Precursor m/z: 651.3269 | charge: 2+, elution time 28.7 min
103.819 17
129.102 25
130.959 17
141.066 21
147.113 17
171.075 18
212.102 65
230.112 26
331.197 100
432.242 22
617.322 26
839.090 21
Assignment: ASAAQQQGQTPSK
Confidence: 90%
Chemical formula: C52H88N18O21; Monoisotopic mass: 1300.6371 Da; Intensity explained: 80%; Precursor neutral mass: 1300.639 Da; Order not shown by the fragments: A1-A3, A4-Q7, G8-Q9, P11-S12
Ions assigned:
| m/z | ion |
|---|---|
| 147.113 | y1 +K |
| 331.197 | y3 +PS |
| 432.242 | y4 +T |
| 617.322 | y6 +GQ |
| 230.112 | b3 +ASA |
| 129.102 | y1-H2O |
| 141.066 | b2-H2O |
| 212.102 | b3-H2O |

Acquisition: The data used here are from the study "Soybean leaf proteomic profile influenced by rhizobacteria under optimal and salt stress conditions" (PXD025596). The specimen is from Glycine max. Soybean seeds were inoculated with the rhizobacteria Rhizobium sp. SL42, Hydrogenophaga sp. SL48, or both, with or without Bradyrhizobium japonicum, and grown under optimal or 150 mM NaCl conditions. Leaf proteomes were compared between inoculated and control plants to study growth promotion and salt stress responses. The sample: material: leaf; setting: growth chamber, vermiculite; time: 28 days after planting. Protease: trypsin. The instrument used was Q Exactive HF.